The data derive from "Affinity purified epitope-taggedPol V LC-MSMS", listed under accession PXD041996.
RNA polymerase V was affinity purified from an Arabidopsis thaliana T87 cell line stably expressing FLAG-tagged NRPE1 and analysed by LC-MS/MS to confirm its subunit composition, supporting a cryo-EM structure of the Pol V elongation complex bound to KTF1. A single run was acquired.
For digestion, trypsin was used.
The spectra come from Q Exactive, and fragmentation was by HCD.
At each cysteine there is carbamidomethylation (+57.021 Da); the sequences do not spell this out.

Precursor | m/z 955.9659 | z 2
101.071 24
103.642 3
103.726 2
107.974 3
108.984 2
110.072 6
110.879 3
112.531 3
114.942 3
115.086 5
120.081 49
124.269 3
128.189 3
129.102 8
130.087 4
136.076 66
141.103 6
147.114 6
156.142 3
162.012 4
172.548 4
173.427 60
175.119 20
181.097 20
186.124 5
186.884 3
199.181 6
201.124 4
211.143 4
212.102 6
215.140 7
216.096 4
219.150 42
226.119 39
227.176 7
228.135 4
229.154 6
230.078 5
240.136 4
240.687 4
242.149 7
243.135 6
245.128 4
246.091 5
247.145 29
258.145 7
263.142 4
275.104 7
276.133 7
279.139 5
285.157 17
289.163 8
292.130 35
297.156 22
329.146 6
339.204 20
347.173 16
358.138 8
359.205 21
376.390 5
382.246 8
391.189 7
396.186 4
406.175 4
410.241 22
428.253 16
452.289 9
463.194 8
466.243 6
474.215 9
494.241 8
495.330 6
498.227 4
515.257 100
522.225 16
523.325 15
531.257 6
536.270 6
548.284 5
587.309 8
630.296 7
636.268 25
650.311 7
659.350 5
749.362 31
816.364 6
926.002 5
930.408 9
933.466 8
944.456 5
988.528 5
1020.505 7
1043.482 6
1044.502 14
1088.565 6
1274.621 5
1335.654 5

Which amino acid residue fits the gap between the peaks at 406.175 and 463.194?
The gap equals 57.019 and corresponds to glycine (G), which has a residue mass of 57.021.

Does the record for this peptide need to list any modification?
No, nothing to report.

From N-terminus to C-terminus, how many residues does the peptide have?
Its length is 17 residues.

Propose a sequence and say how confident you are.
  YQNGILSDSAILNMDEK - 99%

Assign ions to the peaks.
* 101.071 = immonium Q
* 129.102 = y1-H2O
* 130.087 = y1-NH3
* 136.076 = immonium Y
* 147.114 = y1
* 258.145 = y2-H2O
* 275.104 = b2-NH3
* 285.157 = int(NGI)
* 292.130 = b2
* 391.189 = y3
* 406.175 = b3
* 463.194 = b4
* 522.225 = y4
* 636.268 = y5
* 933.466 = y8
* 1020.505 = y9
* 1335.654 = y12

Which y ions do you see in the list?
y1, y3, y4, y5, y8, y9 and y12.

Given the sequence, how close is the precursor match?
The theoretical value, m/z 955.9618, yields a relative error of +4.2 ppm.